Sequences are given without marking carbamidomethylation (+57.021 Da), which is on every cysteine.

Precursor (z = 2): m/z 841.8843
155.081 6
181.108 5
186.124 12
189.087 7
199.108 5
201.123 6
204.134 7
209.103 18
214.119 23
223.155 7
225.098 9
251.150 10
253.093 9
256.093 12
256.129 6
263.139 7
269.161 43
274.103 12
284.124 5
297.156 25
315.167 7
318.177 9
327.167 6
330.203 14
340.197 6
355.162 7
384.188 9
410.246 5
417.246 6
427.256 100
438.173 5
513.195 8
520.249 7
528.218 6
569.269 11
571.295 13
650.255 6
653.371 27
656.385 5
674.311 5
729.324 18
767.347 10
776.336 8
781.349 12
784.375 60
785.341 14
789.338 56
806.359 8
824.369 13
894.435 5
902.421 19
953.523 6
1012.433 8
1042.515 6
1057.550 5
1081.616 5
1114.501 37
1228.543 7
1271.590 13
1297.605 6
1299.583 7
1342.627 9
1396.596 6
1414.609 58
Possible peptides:
1) TSVDRDDLPDGGADHL, near certain
Formula: C68H107N21O29
Explained intensity: 36%
Bonds covered: 9 of 15
Protein: Lipoyl synthase, mitochondrial (lias-1, Q21452)
Position in protein: 163-178
Organism: Caenorhabditis elegans
Neutral mass: 1681.754 Da
Matched peaks: 269.161 -> y2, 384.188 -> y3, 569.269 -> y6, 781.349 -> y8, 894.435 -> y9, 189.087 -> b2, 674.311 -> b6, 789.338 -> b7, 902.421 -> b8, 1114.501 -> b10, 1228.543 -> b12, 1299.583 -> b13, 1414.609 -> b14, 776.336 -> b15++, 251.150 -> y2-H2O, 1396.596 -> b14-H2O, 1271.590 -> a13, 513.195 -> PDGGAD internal

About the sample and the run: The sample analysed here came from Caenorhabditis elegans. Experimental condition: strain: syp-4::ha(ie29); gfp::cosa-1(meIs8); genotype: HA-tagged SYP-4, GFP-tagged COSA-1; material: meiotic nuclei from germline; time: young adult (48 hours after L1); medium: peptone-enriched nematode growth medium with E. coli OP50; treatment: bait: anti-HA antibody (SYP-4::HA); extract: anti-HA immunoprecipitation, in-gel digestion. Peptides were produced with chymotrypsin as the protease.